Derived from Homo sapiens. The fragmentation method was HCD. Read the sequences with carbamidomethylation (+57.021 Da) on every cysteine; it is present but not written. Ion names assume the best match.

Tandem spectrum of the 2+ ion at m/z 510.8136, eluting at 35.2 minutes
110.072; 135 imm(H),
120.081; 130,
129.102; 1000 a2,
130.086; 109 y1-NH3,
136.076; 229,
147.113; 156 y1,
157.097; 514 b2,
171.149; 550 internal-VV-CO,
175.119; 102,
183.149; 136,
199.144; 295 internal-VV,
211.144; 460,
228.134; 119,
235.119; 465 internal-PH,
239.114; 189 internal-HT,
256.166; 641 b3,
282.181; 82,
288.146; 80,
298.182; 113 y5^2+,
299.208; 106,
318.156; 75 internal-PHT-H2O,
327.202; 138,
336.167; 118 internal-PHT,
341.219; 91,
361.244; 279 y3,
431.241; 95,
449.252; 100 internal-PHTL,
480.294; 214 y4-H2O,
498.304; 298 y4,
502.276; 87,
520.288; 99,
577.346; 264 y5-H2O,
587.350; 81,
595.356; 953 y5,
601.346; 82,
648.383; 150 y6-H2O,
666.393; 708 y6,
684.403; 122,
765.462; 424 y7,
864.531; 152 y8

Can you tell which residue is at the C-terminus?
K (lysine).

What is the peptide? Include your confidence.
GVVVAPHTLK 0.99